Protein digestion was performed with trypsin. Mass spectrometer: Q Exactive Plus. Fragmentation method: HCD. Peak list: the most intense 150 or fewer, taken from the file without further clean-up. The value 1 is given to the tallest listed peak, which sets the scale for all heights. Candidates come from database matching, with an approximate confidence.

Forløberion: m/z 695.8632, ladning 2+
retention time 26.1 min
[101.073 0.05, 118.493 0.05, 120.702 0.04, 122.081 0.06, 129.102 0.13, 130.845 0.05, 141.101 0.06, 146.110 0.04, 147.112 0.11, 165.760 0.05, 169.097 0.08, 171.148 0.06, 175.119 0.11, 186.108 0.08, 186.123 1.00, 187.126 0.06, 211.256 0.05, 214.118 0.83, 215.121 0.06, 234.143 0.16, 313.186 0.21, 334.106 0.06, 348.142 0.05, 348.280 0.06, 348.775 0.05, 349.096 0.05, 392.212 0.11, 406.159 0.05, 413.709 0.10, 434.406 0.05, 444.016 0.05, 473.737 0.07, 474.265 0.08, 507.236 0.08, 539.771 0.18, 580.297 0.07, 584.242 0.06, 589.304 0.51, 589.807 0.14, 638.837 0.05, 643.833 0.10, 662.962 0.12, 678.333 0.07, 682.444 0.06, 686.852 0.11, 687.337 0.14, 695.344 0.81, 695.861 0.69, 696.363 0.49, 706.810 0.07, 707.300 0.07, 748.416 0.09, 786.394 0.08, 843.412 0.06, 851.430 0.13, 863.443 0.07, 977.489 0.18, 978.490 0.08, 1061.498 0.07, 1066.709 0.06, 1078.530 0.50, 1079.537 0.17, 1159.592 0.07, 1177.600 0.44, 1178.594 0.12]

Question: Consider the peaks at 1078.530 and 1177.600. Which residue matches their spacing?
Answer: Gap 99.070: valine (V), residue mass 99.068.

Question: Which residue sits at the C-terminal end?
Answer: K (lysine).

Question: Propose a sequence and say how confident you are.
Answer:
  NVVTNDKLDGTSK	firm, 99%

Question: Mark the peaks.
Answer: 147.11 is y1, 234.14 is y2, 392.21 is y4, 507.24 is y5, 748.42 is y7, 863.44 is y8, 977.49 is y9, 1078.53 is y10, 539.77 is y10++, 1177.60 is y11, 589.30 is y11++, 638.84 is y12++, 214.12 is b2, 313.19 is b3, 129.10 is y1-H2O, 1061.50 is y10-NH3, 1159.59 is y11-H2O, 580.30 is y11-H2O++, 186.12 is a2, 686.85 is precursor-H2O++, 695.86 is precursor++, 187.13 is a2 isotope, 215.12 is b2 isotope, 589.81 is y11++ isotope, 696.36 is precursor++ isotope, 978.49 is y9 isotope, 1079.54 is y10 isotope, 1178.59 is y11 isotope

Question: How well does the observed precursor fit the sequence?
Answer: A theoretical m/z of 695.8623 puts the error at +1.3 ppm.